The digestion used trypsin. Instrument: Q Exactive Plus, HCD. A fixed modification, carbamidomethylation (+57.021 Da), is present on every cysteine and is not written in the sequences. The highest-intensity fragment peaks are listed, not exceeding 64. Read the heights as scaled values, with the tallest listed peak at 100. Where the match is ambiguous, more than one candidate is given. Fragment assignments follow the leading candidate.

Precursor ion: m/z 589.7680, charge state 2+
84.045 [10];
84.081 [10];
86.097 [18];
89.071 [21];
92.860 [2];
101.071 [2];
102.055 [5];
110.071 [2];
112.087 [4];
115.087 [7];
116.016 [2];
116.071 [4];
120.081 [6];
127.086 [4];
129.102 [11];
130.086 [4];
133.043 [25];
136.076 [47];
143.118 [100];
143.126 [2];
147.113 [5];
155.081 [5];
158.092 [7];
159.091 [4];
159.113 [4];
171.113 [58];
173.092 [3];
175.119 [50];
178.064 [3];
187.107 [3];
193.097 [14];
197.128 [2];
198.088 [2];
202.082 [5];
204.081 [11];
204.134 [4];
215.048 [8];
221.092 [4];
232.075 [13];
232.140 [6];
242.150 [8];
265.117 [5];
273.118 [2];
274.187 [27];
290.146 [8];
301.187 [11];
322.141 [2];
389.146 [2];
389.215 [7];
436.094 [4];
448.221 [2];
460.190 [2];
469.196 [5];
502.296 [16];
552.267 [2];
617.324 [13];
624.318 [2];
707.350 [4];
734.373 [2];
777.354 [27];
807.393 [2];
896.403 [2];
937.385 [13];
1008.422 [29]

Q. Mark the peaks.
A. y1 +R at 175.119; y2 +N(+0.98) at 290.146; y3 +V at 389.215; y4 +I at 502.296; y5 +D at 617.324; y6 +C at 777.354; y7 +C at 937.385; y7 2+ at 469.196; y8 +A at 1008.422; b2 +AV at 171.113; b3 +A at 242.150; y1-NH3 at 158.092; y2-NH3 at 273.118; y7-H2O 2+ at 460.190; a2 at 143.118; int(AC-CO) at 204.081; int(AC) at 232.075; int(CDI) at 389.146; int(CCD) at 436.094; L/I immonium at 86.097; R-NH3 immonium at 112.087; C(cam) immonium at 133.043

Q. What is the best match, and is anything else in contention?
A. AVACCDIVN(+0.98)R
Probability correct: 0.99

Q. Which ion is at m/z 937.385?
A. Identity of m/z 937.385: y7 - the last 7 residues (CCDIVNR), charge 1+.

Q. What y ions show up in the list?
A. y1, y2, y3, y4, y5, y6, y7 and y8.

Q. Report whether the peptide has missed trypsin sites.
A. No.

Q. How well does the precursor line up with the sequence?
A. -0.5 ppm, based on a calculated m/z of 589.7683.